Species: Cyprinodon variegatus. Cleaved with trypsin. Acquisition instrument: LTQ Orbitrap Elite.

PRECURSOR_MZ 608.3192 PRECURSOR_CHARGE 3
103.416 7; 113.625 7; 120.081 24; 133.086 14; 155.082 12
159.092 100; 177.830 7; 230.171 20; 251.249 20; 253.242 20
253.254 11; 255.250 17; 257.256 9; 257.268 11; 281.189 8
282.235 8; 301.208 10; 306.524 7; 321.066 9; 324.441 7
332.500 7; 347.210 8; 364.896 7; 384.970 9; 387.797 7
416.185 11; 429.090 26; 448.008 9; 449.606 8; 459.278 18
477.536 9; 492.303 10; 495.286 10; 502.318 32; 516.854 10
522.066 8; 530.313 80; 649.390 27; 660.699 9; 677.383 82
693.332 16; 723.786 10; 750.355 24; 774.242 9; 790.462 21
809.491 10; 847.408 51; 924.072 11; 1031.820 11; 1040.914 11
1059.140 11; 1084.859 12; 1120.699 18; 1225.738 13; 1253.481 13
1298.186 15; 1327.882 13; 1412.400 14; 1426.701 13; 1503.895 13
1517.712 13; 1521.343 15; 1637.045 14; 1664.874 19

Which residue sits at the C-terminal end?
Arginine, i.e. R.

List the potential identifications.
1) (tmt)-ATGAFLWPGFGENAR (confidence 0.99)

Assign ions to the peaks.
{"120.081": "F immonium", "159.092": "W immonium", "230.171": "whole tag", "301.208": "b1", "459.278": "b3", "502.318": "a4", "530.313": "b4", "649.390": "a5", "677.383": "b5", "693.332": "y6", "750.355": "y7", "790.462": "b6", "847.408": "y8"}

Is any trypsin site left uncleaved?
None were missed.

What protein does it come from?
phosphoenolpyruvate carboxykinase (GTP) (A0A3Q2FEZ2), residues 531 to 545.